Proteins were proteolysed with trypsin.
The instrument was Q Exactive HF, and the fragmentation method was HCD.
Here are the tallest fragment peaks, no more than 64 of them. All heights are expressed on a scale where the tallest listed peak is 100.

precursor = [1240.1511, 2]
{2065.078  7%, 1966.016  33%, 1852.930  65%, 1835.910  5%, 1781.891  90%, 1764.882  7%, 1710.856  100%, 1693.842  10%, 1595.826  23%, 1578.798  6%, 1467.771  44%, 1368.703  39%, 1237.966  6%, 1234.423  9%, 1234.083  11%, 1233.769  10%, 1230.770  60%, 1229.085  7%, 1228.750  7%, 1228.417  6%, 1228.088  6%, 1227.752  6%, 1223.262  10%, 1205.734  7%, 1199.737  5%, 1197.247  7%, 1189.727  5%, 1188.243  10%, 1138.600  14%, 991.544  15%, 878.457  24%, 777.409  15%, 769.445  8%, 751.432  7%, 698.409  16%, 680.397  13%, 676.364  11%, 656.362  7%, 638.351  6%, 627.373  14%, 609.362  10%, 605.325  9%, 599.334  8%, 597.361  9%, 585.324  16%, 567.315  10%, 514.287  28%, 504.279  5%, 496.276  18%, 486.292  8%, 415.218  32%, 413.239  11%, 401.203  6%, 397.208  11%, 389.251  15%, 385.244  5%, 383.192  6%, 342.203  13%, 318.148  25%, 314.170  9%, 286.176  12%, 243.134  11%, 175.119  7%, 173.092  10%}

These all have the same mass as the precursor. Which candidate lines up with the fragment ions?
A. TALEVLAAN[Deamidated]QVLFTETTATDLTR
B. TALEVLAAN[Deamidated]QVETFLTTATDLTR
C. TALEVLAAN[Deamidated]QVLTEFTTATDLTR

TALEVLAAN[Deamidated]QVETFLTTATDLTR, labeled B. Count of matched b and y ions: 22 for A, 24 for B and 22 for C.

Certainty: confident
Ions assigned:
b2	173.092
y1	175.119
int(LE)	243.134
b3	286.176
int(ALE)	314.170
int(LEV)	342.203
y3	389.251
b4-H2O	397.208
int(ATDL)	401.203
int(ALEV)	413.239
b4	415.218
a5	486.292
b5-H2O	496.276
y4	504.279
b5	514.287
y5	605.325
b6-H2O	609.362
b6	627.373
y6	676.364
b7-H2O	680.397
b7	698.409
b8-H2O	751.432
b8	769.445
y7	777.409
y8	878.457
y9	991.544
y10	1138.600
y12	1368.703
y13	1467.771
y14-NH3	1578.798
y14	1595.826
y15-NH3	1693.842
y15	1710.856
y16	1781.891
y17-NH3	1835.910
y17	1852.930
y18	1966.016
y19	2065.078